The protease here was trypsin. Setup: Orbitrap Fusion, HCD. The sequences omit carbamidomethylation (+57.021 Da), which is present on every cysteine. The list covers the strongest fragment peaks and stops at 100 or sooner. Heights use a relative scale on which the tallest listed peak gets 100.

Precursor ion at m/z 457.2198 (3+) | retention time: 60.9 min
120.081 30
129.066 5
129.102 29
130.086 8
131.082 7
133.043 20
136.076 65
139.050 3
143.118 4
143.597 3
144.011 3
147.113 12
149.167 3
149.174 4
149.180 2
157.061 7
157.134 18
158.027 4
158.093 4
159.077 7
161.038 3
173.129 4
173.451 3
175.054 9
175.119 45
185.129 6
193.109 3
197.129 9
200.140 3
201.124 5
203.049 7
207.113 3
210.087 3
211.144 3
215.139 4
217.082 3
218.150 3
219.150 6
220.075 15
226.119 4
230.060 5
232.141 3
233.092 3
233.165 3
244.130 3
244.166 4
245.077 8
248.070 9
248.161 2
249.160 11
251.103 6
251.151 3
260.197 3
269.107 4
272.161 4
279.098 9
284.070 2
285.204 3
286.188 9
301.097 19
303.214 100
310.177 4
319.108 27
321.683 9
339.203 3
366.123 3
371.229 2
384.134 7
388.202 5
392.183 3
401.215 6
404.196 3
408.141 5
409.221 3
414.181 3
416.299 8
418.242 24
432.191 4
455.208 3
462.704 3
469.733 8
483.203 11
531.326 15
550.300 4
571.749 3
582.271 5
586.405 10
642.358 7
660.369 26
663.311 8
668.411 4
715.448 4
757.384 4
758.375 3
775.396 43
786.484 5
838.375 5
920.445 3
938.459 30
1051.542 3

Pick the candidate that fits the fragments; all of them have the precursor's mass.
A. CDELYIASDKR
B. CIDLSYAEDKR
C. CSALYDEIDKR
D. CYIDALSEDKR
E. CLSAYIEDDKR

Final answer: C, CSALYDEIDKR. Ion types: b and y; matched: 3 for A, 3 for B, 13 for C, 3 for D and 8 for E.

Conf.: confident
Peak annotations: 131.082 = SA-CO internal | 133.043 = a1 | 136.076 = imm Y | 143.597 = y2-NH3 2+ | 157.134 = AL-CO internal | 158.093 = y1-NH3 | 159.077 = SA internal | 175.119 = y1 | 185.129 = AL internal | 217.082 = DE-CO internal | 220.075 = a2 | 230.060 = b2-H2O | 244.130 = DK internal | 245.077 = DE internal | 248.070 = b2 | 251.103 = YD-CO internal | 272.161 = SAL internal | 279.098 = YD internal | 285.204 = y2-H2O | 286.188 = y2-NH3 | 301.097 = b3-H2O | 303.214 = y2 | 319.108 = b3 | 321.683 = y5-H2O 2+ | 388.202 = y6 2+ | 392.183 = LYD internal | 401.215 = y3-NH3 | 404.196 = a4 | 408.141 = YDE internal | 414.181 = b4-H2O | 418.242 = y3 | 432.191 = b4 | 469.733 = y7 2+ | 531.326 = y4 | 642.358 = y5-H2O | 660.369 = y5 | 757.384 = y6-H2O | 758.375 = y6-NH3 | 775.396 = y6 | 920.445 = y7-H2O | 938.459 = y7 | 1051.542 = y8